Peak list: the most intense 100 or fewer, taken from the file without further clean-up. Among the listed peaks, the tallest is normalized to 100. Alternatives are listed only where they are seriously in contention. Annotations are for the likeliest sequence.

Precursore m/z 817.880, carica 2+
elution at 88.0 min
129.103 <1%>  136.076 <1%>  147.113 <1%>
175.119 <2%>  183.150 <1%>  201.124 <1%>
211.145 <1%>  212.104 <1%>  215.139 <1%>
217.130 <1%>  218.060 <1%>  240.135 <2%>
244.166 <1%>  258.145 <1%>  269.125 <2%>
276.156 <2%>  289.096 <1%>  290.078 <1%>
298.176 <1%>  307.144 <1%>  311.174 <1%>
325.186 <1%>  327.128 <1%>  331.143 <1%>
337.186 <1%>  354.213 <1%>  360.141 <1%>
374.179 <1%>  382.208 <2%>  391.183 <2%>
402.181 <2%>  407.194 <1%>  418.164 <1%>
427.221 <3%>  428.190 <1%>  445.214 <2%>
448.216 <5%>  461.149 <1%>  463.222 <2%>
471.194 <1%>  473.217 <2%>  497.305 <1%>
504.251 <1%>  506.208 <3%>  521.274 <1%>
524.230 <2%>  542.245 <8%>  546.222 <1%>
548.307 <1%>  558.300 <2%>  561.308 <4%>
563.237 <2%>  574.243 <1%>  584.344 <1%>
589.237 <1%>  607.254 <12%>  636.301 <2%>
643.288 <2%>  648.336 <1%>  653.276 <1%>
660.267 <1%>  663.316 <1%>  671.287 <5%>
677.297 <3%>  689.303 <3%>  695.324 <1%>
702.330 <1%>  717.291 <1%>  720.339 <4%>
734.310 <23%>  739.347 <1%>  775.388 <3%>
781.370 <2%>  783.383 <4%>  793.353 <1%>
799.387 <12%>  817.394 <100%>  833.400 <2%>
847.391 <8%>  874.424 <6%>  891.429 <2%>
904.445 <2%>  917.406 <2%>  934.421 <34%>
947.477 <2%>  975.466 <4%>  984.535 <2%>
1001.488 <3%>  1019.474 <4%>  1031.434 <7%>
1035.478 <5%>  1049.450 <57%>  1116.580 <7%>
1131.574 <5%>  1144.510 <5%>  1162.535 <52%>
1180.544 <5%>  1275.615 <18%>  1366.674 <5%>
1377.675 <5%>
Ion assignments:
* 175.119 = y1
* 448.216 = y4
* 563.237 = y5
* 734.310 = y7
* 847.391 = y8
* 934.421 = y9
* 1049.450 = y10
* 1162.535 = y11
* 1275.615 = y12
* 473.217 = b5
* 546.222 = y5-NH3
* 660.267 = y6-NH3
* 917.406 = y9-NH3
* 1031.434 = y10-H2O
* 1144.510 = y11-H2O
* 201.124 = internal SL
* 218.060 = internal GC(cam)
* 240.135 = internal SLG-H2O
* 258.145 = internal SLG
* 289.096 = internal AGC(cam)
* 331.143 = internal GC(cam)L
* 402.181 = internal AGC(cam)L
Putative IDs:
#1 AAGC(cam)LIDSLGNDASDR - very high
PTMs: carbamidomethylation on C4; Formula: C64H107N21O27S; Bonds covered: 9 of 15; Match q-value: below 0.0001; Protein's organism: Toxoplasma gondii

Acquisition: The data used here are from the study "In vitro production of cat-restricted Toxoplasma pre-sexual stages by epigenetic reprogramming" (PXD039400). Organisms in this study: Homo sapiens and Toxoplasma gondii RH. Sample details: strain: RH AP2XII-1 mAID / AP2XI-2 mAID; material: infected human foreskin fibroblast cells; genotype: AP2XII-1 and AP2XI-2 conditional double knockdown (auxin-inducible degron); treatment: indole-3-acetic acid (AP2 depletion); time: 48 h; medium: DMEM with 10% fetal bovine serum. Protein cleavage by trypsin. MS instrument: Q Exactive HF.